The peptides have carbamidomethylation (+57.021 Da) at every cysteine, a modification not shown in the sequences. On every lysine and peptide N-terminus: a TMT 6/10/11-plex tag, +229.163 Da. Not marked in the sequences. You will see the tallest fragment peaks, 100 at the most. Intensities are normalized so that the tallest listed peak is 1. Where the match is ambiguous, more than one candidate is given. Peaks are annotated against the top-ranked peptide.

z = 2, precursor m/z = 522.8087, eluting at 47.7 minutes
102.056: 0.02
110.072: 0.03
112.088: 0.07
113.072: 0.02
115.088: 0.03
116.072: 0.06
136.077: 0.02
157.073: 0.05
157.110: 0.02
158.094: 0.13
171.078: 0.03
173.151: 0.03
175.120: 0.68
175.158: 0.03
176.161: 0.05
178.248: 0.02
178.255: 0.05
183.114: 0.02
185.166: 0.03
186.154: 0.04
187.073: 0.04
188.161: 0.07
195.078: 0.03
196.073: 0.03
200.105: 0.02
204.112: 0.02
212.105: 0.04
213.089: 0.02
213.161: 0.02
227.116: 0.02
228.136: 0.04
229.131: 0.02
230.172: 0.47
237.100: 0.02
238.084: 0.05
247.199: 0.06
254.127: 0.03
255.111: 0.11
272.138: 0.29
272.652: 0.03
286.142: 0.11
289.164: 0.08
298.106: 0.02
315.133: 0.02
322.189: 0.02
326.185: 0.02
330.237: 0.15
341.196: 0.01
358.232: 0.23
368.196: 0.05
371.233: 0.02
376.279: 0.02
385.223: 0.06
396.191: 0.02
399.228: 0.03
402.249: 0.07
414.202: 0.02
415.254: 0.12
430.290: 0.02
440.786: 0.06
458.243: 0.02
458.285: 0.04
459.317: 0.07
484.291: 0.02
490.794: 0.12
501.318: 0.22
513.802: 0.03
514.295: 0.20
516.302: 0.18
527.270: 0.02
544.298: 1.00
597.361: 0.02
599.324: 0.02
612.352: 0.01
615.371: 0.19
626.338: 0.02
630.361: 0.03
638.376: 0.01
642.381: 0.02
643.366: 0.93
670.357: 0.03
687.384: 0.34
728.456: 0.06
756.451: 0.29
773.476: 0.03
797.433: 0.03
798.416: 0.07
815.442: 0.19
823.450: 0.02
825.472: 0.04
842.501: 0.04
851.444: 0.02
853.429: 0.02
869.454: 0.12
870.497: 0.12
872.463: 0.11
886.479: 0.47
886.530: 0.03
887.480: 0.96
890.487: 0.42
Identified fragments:
y1 175.120
y2 289.164
y3 402.249
y4 501.318
y5 630.361
y6 687.384
b1 358.232
b2 415.254
b3 544.298
b4 643.366
b5 756.451
b6 870.497
y1-18 157.110
y1-17 158.094
y2-17 272.138
y3-17 385.223
y4-17 484.291
y5-18 612.352
y6-17 670.357
b3-17 527.270
b4-17 626.338
a1 330.237
a3 516.302
a4 615.371
a5 728.456
a6 842.501
p-18(2+) 513.802
p-17(2+) 514.295
int. VI-28 185.166
int. GE 187.073
int. VI 213.161
int. IN 228.136
int. GEV 286.142
int. GEVI 399.228
immonium E 102.056
immonium R-17 112.088
cleaved tag 230.172
Interpretation: QGEVINR
Probability: 0.99
Formula: C41[13C]4H78N13[15N]O14 | Calculated monoisotopic mass: 1043.5926 Da | Precursor mass error: +9.8 ppm | Share of listed intensity explained: 61% | Bonds covered: 6 of 6 | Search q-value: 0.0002 | Species: Desulfitobacterium hafniense

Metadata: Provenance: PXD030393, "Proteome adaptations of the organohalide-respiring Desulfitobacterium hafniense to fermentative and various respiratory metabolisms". The specimen is from Desulfitobacterium hafniense DCB-2. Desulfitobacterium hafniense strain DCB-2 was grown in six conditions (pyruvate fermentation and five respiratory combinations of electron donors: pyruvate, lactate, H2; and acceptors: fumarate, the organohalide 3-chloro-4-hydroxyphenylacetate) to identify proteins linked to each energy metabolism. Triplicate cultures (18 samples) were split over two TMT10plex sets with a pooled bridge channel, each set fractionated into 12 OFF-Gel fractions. Conditions of this sample: strain: DCB-2; material: cells; extract: OFF-Gel peptide fraction; fraction: 07. Cleaved with trypsin. Spectra were recorded on Orbitrap Fusion Lumos using HCD fragmentation.